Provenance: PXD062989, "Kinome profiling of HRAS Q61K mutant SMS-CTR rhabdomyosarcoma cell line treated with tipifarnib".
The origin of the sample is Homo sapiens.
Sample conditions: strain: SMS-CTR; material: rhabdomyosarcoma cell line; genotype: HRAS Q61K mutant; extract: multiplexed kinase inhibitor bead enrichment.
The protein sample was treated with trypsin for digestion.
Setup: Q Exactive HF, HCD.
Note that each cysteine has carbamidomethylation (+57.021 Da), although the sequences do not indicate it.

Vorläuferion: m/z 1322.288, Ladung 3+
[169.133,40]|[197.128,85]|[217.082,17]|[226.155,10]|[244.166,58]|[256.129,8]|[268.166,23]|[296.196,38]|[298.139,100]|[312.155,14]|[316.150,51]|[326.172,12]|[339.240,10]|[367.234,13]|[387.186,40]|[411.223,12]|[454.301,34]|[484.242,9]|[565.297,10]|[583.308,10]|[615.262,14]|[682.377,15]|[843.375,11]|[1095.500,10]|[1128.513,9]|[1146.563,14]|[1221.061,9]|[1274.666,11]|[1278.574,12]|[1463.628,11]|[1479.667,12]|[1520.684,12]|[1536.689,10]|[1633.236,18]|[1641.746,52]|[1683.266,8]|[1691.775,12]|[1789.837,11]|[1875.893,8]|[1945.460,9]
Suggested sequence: DTVAPVVPDLSSDIDTSNFDDLEEDKGEEETFPIPK selected as M+1 - 0.85
Modifications: none | Monoisotopic mass: 3962.8321 Da | Share of listed intensity explained: 83% | Species: Homo sapiens | Neutral mass: 3963.842 Da (M+1 peak)
Matched peaks: 169.13 internal-PV-CO; 197.13 internal-PV; 217.08 b2; 226.16 y2-H2O; 244.17 y2; 268.17 internal-VAP; 296.20 internal-PVV; 298.14 b3-H2O; 312.16 internal-VPD; 316.15 b3; 326.17 internal-PDL; 339.24 y3-H2O; 367.23 internal-VAPV; 387.19 b4; 411.22 internal-VVPD; 454.30 y4; 484.24 b5; 565.30 b6-H2O; 583.31 b6; 615.26 internal-PDLSSD; 682.38 b7; 1146.56 y10; 1274.67 y11; 1633.24 y29-NH3 2+; 1641.75 y29 2+; 1875.89 y16